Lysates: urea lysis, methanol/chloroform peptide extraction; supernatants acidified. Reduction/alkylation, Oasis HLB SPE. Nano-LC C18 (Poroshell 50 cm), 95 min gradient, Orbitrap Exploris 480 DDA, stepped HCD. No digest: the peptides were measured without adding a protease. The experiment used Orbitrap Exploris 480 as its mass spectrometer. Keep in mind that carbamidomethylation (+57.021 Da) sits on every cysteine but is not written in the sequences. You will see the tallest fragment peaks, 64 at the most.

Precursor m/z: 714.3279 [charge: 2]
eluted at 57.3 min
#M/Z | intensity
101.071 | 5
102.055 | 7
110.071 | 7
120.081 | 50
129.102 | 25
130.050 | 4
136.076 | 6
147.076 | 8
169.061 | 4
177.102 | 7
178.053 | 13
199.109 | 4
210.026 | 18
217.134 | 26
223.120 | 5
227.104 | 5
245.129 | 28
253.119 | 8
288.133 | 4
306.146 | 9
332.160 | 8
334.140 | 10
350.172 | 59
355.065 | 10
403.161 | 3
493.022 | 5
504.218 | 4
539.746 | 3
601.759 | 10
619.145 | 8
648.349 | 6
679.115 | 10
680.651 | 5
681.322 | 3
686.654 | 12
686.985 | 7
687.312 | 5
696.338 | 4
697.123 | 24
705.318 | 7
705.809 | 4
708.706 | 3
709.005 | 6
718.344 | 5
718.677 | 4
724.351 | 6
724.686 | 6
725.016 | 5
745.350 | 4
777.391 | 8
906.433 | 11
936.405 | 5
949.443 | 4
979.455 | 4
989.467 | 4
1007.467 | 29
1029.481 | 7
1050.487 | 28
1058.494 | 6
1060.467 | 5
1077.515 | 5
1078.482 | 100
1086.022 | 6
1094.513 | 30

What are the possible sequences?
[Acetyl]-SGFSTEERAAPFS (99%)

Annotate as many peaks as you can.
102.055 is a1, 120.081 is immonium F, 130.050 is b1, 169.061 is b2-H2O, 217.134 is int PF-CO, 245.129 is int PF, 253.119 is y2, 306.146 is a3, 332.160 is y3-H2O, 334.140 is b3, 350.172 is y3, 403.161 is b4-H2O, 539.746 is b10++, 648.349 is y6, 705.318 is parent-H2O++, 705.809 is parent-NH3++, 777.391 is y7, 906.433 is y8, 936.405 is b8, 989.467 is y9-H2O, 1050.487 is a10, 1060.467 is b10-H2O, 1078.482 is b10, 1094.513 is y10

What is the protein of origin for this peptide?
Inorganic pyrophosphatase (PPA1, Q15181), residues 2 to 14.

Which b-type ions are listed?
b1, b3, b8 and b10.

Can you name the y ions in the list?
y2, y3, y6, y7, y8 and y10.